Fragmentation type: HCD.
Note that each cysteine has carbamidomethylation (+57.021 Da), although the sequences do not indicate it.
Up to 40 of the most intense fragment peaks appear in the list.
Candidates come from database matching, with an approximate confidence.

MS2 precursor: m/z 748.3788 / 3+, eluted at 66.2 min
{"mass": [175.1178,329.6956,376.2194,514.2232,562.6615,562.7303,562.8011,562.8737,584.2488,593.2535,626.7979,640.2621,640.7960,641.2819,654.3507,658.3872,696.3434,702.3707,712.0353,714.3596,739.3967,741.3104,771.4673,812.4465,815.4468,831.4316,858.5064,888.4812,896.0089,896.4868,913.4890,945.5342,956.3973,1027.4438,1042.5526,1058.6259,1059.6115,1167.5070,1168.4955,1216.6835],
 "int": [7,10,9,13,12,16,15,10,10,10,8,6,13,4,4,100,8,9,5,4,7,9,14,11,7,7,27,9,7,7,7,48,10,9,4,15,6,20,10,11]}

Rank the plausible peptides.
  HDQSTATSQAGTLSSIPTALTR | 99%

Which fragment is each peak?
| m/z | ion |
|---|---|
| 175.1178 | y1 |
| 329.6956 | y6^2+ |
| 514.2232 | b10^2+ |
| 584.2488 | b12-H2O^2+ |
| 593.2535 | b12^2+ |
| 640.2621 | b6 |
| 640.7960 | b13-H2O^2+ |
| 641.2819 | b13-NH3^2+ |
| 658.3872 | y6 |
| 741.3104 | b7 |
| 771.4673 | y7 |
| 858.5064 | y8 |
| 888.4812 | y18^2+ |
| 945.5342 | y9 |
| 956.3973 | b9 |
| 1027.4438 | b10 |
| 1058.6259 | y10 |
| 1167.5070 | b12-H2O |
| 1168.4955 | b12-NH3 |
| 1216.6835 | y12 |

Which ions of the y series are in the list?
y1, y6, y7, y8, y9, y10, y12 and y18.

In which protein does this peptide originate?
E3 ubiquitin-protein ligase HUWE1 (HUWE1, Q7Z6Z7), residues 2629 to 2650.